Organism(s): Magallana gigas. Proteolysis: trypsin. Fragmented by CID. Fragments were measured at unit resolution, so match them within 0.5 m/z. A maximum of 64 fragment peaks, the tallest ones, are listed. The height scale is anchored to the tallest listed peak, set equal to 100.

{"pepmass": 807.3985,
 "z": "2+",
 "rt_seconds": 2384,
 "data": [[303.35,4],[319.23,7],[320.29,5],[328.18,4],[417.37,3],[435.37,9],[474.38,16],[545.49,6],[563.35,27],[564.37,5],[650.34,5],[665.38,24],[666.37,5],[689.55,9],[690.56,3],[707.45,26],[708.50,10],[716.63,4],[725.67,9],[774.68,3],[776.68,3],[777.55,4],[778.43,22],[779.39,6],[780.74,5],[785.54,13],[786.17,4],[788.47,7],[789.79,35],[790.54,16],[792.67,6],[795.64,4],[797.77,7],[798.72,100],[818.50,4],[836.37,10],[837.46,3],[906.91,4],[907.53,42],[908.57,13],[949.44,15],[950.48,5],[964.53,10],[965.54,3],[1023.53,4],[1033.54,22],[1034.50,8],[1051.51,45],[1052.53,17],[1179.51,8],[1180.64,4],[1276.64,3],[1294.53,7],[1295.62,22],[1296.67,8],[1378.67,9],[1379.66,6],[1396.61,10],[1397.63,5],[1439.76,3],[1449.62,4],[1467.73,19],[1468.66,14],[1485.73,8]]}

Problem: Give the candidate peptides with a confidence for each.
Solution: YRDTEIEGSPFTAK, 0.99

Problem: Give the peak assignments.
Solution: {"319.23": "y3", "417.37": "b3-H2O", "435.37": "b3", "545.49": "y5-H2O", "563.35": "y5", "564.37": "y5 iso1", "650.34": "y6", "665.38": "b5", "666.37": "b5 iso1", "707.45": "y7", "708.50": "y7 iso1", "778.43": "b6", "779.39": "b6 iso1", "798.72": "precursor-H2O(2+)", "818.50": "y8-H2O", "836.37": "y8", "837.46": "y8 iso1", "907.53": "b7", "908.57": "b7 iso1", "949.44": "y9", "950.48": "y9 iso1", "964.53": "b8", "965.54": "b8 iso1", "1023.53": "a9", "1033.54": "b9-H2O", "1051.51": "b9", "1052.53": "b9 iso1", "1179.51": "y11", "1180.64": "y11 iso1", "1276.64": "y12-H2O", "1294.53": "y12", "1295.62": "b11", "1296.67": "b11 iso1", "1378.67": "b12-H2O", "1396.61": "b12", "1397.63": "b12 iso1", "1439.76": "a13", "1449.62": "b13-H2O", "1467.73": "b13", "1468.66": "b13 iso1"}

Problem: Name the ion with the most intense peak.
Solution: The ion precursor-H2O(2+) gives the peak at m/z 798.72; it corresponds to the whole peptide after loss of water.